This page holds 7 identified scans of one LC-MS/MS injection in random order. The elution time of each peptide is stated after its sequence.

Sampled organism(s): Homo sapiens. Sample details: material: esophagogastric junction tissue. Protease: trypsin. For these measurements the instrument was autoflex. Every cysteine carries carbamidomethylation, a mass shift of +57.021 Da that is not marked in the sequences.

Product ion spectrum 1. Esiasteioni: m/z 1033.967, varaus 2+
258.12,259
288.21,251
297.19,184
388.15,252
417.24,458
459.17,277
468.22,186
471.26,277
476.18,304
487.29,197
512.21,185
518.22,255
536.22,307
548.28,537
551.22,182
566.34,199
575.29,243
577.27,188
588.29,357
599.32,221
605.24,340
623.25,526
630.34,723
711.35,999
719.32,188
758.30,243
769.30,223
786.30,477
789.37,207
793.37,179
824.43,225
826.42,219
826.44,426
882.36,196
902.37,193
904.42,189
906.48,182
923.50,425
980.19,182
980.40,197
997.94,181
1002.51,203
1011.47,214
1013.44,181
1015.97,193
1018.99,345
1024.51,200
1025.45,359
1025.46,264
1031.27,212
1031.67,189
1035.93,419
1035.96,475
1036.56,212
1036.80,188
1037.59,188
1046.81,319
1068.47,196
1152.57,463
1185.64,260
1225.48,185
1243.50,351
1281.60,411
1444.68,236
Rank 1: SMQEFYEDNVLYMEIR
Estimated probability: 0.99
Next best: none found
Assigned peaks:
288.21	y2 +IR
417.24	y3 +E
548.28	y4 +M
711.35	y5 +Y
824.43	y6 +L
923.50	y7 +V
1152.57	y9 +DN
1281.60	y10 +E
1444.68	y11 +Y
476.18	b4
623.25	b5 +F
786.30	b6 +Y
1243.50	b10
906.48	y7-NH3
605.24	b5-H2O
769.30	b6-NH3
1225.48	b10-H2O
1025.45	prec-NH3++
536.22	internal MQEF
Recorded at 75.9 min

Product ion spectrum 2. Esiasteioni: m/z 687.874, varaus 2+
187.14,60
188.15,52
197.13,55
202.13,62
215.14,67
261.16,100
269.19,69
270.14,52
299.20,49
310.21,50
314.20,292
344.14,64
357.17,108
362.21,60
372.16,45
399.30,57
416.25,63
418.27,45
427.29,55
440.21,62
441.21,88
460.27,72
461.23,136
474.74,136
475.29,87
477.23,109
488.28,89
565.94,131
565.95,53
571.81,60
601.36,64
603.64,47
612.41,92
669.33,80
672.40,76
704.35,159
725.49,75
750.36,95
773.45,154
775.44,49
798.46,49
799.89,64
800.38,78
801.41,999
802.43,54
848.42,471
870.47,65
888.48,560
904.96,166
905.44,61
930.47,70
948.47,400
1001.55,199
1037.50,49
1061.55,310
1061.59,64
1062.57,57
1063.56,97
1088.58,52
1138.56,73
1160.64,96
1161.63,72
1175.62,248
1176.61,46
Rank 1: TLVLFPNIDAGSK
Estimated probability: 0.99
Next best: none found
Assigned peaks:
477.23	y5
704.35	y7 +NI
801.41	y8 +P
948.47	y9 +F
474.74	y9++
1061.55	y10 +L
1160.64	y11 +V
215.14	b2 +TL
314.20	b3 +V
427.29	b4 +L
930.47	y9-H2O
571.81	y11-H2O++
197.13	b2-H2O
187.14	a2
357.17	internal IDAG
440.21	internal PNID
Likely also present: SLSSLDTALAELR, 2+, precursor 688.37. Ions: y4 488.28, y5 601.36, y6 672.40, y9 1001.55, y10 1088.58
Recorded at 68.6 min

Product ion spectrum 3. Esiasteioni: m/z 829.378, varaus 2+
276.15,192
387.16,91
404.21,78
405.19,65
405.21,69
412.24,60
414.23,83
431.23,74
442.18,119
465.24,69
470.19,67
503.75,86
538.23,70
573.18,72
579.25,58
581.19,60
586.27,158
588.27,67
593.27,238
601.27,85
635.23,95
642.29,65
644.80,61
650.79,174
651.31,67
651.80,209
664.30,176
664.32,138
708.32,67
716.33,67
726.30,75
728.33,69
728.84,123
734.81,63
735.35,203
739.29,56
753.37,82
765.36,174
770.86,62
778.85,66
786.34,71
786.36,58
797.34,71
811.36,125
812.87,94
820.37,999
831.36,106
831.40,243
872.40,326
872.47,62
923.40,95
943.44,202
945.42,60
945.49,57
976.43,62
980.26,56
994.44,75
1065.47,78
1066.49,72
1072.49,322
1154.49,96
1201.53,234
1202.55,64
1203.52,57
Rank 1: ELDVEEAHAASTEEK
Estimated probability: 0.99
Next best: none found
Assigned peaks:
276.15	y2 +EK
405.19	y3 +E
593.27	y5 +ST
664.32	y6 +A
735.35	y7 +A
872.40	y8 +H
943.44	y9 +A
1072.49	y10 +E
1201.53	y11 +E
601.27	y11++
650.79	y12++ +V
708.32	y13++ +D
586.27	b5
786.36	b7 +EA
923.40	b8 +H
994.44	b9 +A
1065.47	b10 +A
642.29	y12-NH3++
976.43	b9-H2O
820.37	prec-H2O++
Recorded at 17.2 min

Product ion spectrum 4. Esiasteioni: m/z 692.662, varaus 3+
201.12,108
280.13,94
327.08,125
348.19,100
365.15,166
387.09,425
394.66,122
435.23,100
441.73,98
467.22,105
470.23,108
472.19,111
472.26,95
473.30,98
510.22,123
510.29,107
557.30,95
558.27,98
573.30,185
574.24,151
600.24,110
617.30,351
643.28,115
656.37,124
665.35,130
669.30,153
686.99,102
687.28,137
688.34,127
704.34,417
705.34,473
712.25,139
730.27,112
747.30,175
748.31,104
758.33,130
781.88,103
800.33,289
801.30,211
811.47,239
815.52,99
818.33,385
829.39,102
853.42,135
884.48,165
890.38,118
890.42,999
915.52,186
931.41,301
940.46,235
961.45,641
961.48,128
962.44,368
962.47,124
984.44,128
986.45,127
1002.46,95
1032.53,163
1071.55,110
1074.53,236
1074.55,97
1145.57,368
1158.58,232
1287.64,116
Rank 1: QDCLTEALALAWSFHEGK
Estimated probability: 0.99
Next best: none found
Assigned peaks:
470.23	y4
617.30	y5 +F
704.34	y6 +S
890.42	y7 +W
961.45	y8 +A
1074.53	y9 +L
1145.57	y10 +A
573.30	y10++
665.35	y12++ +AL
747.30	b6
818.33	b7 +A
931.41	b8 +L
1002.46	b9 +A
387.09	b3-NH3
600.24	b5-H2O
730.27	b6-NH3
800.33	b7-H2O
801.30	b7-NH3
984.44	b9-H2O
686.99	prec-NH3+++
Recorded at 81.0 min

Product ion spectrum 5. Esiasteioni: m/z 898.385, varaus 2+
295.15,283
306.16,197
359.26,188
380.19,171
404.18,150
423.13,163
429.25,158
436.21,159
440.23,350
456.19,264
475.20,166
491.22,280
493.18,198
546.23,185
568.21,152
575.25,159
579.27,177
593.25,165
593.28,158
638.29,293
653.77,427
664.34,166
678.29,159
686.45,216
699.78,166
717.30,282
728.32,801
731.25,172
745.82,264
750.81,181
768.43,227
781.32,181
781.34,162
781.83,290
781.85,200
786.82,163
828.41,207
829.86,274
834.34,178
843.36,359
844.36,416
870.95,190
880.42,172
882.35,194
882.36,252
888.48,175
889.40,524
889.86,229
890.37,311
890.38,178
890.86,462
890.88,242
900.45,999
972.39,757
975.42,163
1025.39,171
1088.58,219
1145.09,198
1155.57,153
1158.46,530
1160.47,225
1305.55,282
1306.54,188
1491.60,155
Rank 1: FSAGQFWEDCQQHR
Estimated probability: 0.99
Next best: none found
Assigned peaks:
440.23	y3 +QHR
728.32	y5 +CQ
843.36	y6 +D
972.39	y7 +E
1158.46	y8 +W
1305.55	y9 +F
717.30	y10++ +Q
745.82	y11++ +G
781.34	y12++ +A
491.22	b5
638.29	b6 +F
295.15	y2-NH3
889.40	prec-H2O++
889.86	prec-NH3++
781.85	y12++ M+1
890.37	prec-NH3++ M+1
Recorded at 41.4 min

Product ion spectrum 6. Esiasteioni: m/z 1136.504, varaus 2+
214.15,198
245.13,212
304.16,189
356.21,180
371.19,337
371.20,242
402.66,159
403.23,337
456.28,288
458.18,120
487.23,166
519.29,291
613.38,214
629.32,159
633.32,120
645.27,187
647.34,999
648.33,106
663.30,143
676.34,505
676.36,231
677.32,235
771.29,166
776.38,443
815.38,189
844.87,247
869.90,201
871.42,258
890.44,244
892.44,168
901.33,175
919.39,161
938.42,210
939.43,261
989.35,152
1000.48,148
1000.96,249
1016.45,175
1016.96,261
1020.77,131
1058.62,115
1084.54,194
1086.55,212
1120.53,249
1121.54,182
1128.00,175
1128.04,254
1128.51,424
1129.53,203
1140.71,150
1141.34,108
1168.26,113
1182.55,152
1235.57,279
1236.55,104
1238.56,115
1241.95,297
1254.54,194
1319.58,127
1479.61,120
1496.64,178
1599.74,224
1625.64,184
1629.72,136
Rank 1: LEQIYECTDTEDVCIVER
Estimated probability: 0.99
Next best: none found
Assigned peaks:
304.16	y2 +ER
403.23	y3 +V
676.34	y5 +CI
890.44	y7 +DV
1120.53	y9 +TE
1235.57	y10 +D
1496.64	y12 +CT
371.20	b3 +LEQ
647.34	b5 +IY
776.38	b6 +E
1319.58	y11-NH3
629.32	b5-H2O
919.39	b7-NH3
1479.61	b12-H2O
1128.00	prec-NH3++
1128.51	prec-NH3++ M+1
Recorded at 50.5 min

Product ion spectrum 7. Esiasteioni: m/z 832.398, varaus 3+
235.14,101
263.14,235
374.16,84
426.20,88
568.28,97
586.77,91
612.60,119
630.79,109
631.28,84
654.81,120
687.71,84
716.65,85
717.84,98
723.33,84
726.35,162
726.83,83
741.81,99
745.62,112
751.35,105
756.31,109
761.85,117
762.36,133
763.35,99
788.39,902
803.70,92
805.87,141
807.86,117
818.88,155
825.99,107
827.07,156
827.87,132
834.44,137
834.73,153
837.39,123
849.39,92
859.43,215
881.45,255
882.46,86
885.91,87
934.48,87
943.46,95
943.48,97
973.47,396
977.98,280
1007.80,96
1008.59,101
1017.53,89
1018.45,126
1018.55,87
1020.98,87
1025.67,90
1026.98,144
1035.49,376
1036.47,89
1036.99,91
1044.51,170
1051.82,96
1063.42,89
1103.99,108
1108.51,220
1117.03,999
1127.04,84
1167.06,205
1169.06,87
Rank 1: YVYDALRPQDTEANATTYFTR
Estimated probability: 0.99
Next best: none found
Assigned peaks:
788.39	y6
859.43	y7 +A
973.47	y8 +N
1044.51	y9 +A
807.86	y14++
885.91	y15++ +R
977.98	y17++ +AL
1035.49	y18++ +D
1117.03	y19++ +Y
263.14	b2 +YV
426.20	b3 +Y
881.45	b7
726.35	b12++
818.88	b14++ +AN
1036.99	b18++
568.28	y4-H2O
1026.98	y18-NH3++
1108.51	y19-NH3++
717.84	b12-NH3++
235.14	a2
Recorded at 53.7 min